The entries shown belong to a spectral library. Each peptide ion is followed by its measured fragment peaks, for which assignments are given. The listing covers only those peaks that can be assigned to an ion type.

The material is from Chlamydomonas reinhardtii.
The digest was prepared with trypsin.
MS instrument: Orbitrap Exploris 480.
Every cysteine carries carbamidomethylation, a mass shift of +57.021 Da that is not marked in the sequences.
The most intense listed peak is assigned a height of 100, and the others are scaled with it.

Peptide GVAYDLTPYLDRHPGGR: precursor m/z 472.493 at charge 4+
155.082:5 = internal-PG
157.098:31 = b2
158.093:5 = y1-NH3
175.120:21 = y1
187.145:4 = internal-LT-CO
193.612:6 = y4^2+
201.124:20 = internal-DL-CO
207.113:56 = internal-AY-CO
215.140:6 = internal-LT
228.135:9 = b3
229.119:8 = internal-DL
233.130:5 = internal-PY-CO
235.107:12 = internal-AY
251.104:7 = internal-YD-CO
261.125:7 = internal-PY
279.098:15 = internal-YD
289.162:4 = y3
330.167:6 = internal-DLT
340.192:25 = y6^2+
350.136:15 = internal-AYD
369.189:5 = y4-NH3
386.215:15 = y4
389.873:8 = y10^3+
454.247:11 = y8^2+
523.274:9 = y5
535.780:16 = y9^2+
575.793:16 = y10-NH3^2+
584.305:100 = y10^2+
634.830:35 = y11^2+
679.379:4 = y6
682.363:4 = y12-H2O^2+
691.372:36 = y12^2+
739.882:6 = y13-H2O^2+
740.378:7 = y13-NH3^2+
748.885:51 = y13^2+
782.395:4 = internal-PYLDRH
1053.527:5 = y9-NH3
1150.582:6 = y10-NH3
Certainty: 0.99

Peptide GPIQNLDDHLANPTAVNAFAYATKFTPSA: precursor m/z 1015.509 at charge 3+
240.171:8 = a3
252.135:13 = internal-PTA-H2O
268.166:16 = b3
270.145:12 = internal-PTA
274.140:100 = y3
285.156:11 = internal-AVN
333.156:8 = internal-NAF
375.188:11 = y4
396.225:8 = b4
478.267:9 = internal-TKFT
650.355:12 = y6
735.365:12 = b14-NH3^2+
744.373:11 = y14^2+
751.399:15 = y7
770.885:12 = b15-NH3^2+
771.381:12 = y15-NH3^2+
779.374:11 = b15^2+
779.888:13 = y15^2+
780.387:20 = y15^2+ iso1
822.442:12 = y8
830.428:9 = y16^2+
985.501:14 = y9
1056.534:10 = y10
1103.553:9 = b10
1174.587:13 = b11
1203.605:9 = y11
1271.613:8 = b12-NH3
1272.605:11 = b12-NH3 iso1
1273.606:11 = b12-NH3 iso2
1288.633:22 = b12
1558.773:8 = y15
1559.778:9 = y15 iso1
Certainty: 0.99

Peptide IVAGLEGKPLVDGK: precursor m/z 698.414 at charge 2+
171.114:7 = internal-VA
185.165:100 = a2
186.124:27 = y2-H2O
187.109:7 = y2-NH3
204.135:43 = y2
213.160:65 = b2
228.136:8 = internal-VAG
242.152:10 = internal-AGL
284.199:9 = b3
301.150:11 = y3-H2O
313.226:9 = a4
315.168:7 = internal-EGK
319.162:23 = y3
341.218:19 = b4
371.195:7 = internal-AGLE
418.233:10 = y4
425.243:8 = internal-PLVD
528.312:6 = y10^2+
556.820:19 = y11^2+
583.344:8 = b6
592.339:73 = y12^2+
610.361:9 = y6-H2O
628.367:76 = y6
641.871:19 = y13^2+
756.472:7 = y7
768.470:7 = b8
813.485:44 = y8
865.521:8 = b9
924.520:12 = y9-H2O
942.527:48 = y9
1112.634:36 = y11
1165.672:7 = y12-H2O
1183.670:84 = y12
1192.689:12 = b12
Certainty: 0.99

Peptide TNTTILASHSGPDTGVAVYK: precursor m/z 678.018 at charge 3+
157.098:15 = internal-GV
157.134:16 = internal-LA-CO
185.129:11 = internal-LA
187.145:11 = internal-TI-CO
188.104:13 = a2
198.088:11 = b2-H2O
199.072:24 = b2-NH3
215.140:13 = internal-TI
216.098:100 = b2
225.100:11 = internal-SH
228.135:12 = internal-GVA
299.136:17 = b3-H2O
310.176:59 = y2
317.147:15 = b3
357.142:12 = internal-SGPD
400.184:25 = b4-H2O
409.246:20 = y3
480.284:25 = y4
615.811:19 = y12^2+
636.377:14 = y6
659.330:19 = y13^2+
694.845:21 = y14^2+
737.424:19 = y7
751.387:70 = y15^2+
807.929:40 = y16^2+
858.455:27 = y17^2+
908.983:26 = y18^2+
949.508:20 = y9
1006.524:46 = y10
1093.555:67 = y11
1317.646:19 = y13
Certainty: 0.99

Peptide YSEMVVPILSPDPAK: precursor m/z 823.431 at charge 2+
233.093:16 = b2-H2O
251.103:17 = b2
315.203:28 = y3
324.229:5 = internal-PIL
330.113:7 = internal-SEM-H2O
348.123:12 = internal-SEM
360.159:10 = internal-EMV
362.135:25 = b3-H2O
380.145:22 = b3
447.190:8 = internal-SEMV
493.177:7 = b4-H2O
511.187:9 = b4
527.283:27 = y5
582.260:7 = a5
592.243:8 = b5-H2O
610.256:12 = b5
614.316:20 = y6
623.342:14 = internal-PILSPD
709.325:6 = b6
727.405:11 = y7
937.538:100 = y9
1036.608:27 = y10
1135.676:19 = y11
Certainty: 0.99